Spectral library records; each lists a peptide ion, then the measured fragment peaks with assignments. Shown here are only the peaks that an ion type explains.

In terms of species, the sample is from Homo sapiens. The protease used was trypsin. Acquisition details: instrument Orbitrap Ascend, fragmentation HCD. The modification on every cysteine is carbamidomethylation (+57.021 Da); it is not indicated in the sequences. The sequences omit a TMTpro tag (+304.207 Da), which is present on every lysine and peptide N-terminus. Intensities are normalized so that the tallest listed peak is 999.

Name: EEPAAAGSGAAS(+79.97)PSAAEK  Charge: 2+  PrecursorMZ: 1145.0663
{305.213, 47}(cleaved tag) {406.261, 35}(a1)
{434.256, 174}(b1) {451.320, 205}(y1)
{535.304, 68}(a2) {563.299, 335}(b2)
{580.362, 108}(y2) {651.399, 151}(y3)
{660.353, 30}(b3) {703.393, 43}(a4)
{722.436, 78}(y4) {731.389, 183}(b4)
{774.431, 34}(a5) {802.426, 204}(b5)
{809.468, 33}(y5) {814.931, 43}(y16-H3PO4 2+)
{845.468, 20}(a6) {873.462, 175}(b6)
{888.508, 34}(y6-H2O) {906.520, 494}(y6)
{930.484, 77}(b7) {975.541, 79}(y7-H3PO4)
{999.503, 22}(b8-H2O) {1017.515, 70}(b8)
{1046.578, 109}(y8-H3PO4) {1056.528, 20}(b9-H2O)
{1073.522, 24}(y7) {1074.537, 89}(b9)
{1096.077, 999}(precursor-H3PO4 2+) {1136.059, 53}(precursor-H2O 2+)
{1174.639, 61}(y10-H3PO4) {1216.609, 70}(b11)
{1261.669, 41}(y11-H3PO4) {1285.633, 300}(b12-H3PO4)
{1318.693, 134}(y12-H3PO4) {1389.729, 77}(y13-H3PO4)
{1416.669, 32}(y12) {1460.763, 57}(y14-H3PO4)
{1469.715, 25}(b14-H3PO4) {1540.751, 37}(b15-H3PO4)
{1611.800, 27}(b16-H3PO4) {1628.856, 157}(y16-H3PO4)
{1726.825, 34}(y16) {1740.835, 58}(b17-H3PO4)
{1757.897, 37}(y17-H3PO4)
How sure: very strong, 99%